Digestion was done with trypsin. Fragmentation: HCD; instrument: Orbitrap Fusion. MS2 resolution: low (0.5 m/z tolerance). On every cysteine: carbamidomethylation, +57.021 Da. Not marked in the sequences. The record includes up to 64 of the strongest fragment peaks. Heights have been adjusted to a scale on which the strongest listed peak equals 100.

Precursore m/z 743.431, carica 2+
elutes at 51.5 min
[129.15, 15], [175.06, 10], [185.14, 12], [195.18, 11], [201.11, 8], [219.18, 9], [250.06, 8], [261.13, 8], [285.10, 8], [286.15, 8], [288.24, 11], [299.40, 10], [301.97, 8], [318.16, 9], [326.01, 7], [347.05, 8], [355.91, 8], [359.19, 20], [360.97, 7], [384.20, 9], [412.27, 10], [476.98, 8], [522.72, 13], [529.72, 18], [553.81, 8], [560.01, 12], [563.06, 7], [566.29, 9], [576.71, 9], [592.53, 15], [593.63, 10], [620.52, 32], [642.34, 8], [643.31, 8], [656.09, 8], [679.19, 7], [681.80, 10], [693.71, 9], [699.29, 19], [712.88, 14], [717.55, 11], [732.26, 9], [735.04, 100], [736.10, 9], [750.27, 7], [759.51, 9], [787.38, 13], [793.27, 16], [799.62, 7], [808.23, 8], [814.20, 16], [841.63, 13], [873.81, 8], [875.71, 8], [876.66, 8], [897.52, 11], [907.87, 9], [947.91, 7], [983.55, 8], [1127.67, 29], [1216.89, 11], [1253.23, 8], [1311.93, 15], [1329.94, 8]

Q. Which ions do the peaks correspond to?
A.
mz,ion
175.06,y1
288.24,y2
359.19,y3
301.97,y6++
699.29,y7
1216.89,y11
1329.94,y12
787.38,b6
1127.67,b10
642.34,b5-NH3
129.15,a1

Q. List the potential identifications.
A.
1) RLYLIQPGGEALR (98%)

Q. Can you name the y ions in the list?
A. y1, y2, y3, y6, y7, y11 and y12.

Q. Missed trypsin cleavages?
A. 1 (after R1).